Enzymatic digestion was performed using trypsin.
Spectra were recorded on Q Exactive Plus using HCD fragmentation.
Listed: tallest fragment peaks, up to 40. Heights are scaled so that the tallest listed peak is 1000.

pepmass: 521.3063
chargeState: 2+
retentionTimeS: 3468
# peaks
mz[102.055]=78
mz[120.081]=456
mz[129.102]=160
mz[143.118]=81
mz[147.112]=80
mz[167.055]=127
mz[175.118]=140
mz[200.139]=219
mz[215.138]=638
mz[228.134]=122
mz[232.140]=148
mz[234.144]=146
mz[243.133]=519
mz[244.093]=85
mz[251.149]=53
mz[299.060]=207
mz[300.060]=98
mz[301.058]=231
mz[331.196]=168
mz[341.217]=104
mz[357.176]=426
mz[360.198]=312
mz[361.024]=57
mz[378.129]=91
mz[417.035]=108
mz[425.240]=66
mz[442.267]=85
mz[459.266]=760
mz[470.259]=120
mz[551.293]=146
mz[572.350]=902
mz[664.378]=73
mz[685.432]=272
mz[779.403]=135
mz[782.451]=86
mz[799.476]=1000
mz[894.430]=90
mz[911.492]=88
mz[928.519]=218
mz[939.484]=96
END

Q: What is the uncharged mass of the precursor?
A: Evaluating 2 × (m/z − 1.00728) gives 1040.598 Da.

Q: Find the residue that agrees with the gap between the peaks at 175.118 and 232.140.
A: The gap is 57.022, which matches glycine (G), residue mass 57.021.

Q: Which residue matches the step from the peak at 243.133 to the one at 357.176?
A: Delta = 114.043; match: asparagine (N) (residue mass 114.043).

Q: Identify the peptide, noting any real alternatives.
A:
- LENLLVQGR, 99%

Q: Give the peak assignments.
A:
102.055,imm E
175.118,y1
200.139,internal NL-CO
215.138,a2
228.134,internal NL
232.140,y2
243.133,b2
244.093,internal EN
341.217,internal NLL
357.176,b3
360.198,y3
442.267,a4
459.266,y4
470.259,b4
572.350,y5
685.432,y6
782.451,y7-NH3
799.476,y7
911.492,y8-NH3
928.519,y8

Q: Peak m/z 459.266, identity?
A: You are looking at y4 at m/z 459.266, which corresponds to the last 4 residues (VQGR), charge 1+.

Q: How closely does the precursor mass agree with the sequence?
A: The error is +0.2 ppm relative to the theoretical m/z of 521.3062.

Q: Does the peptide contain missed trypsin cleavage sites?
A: No.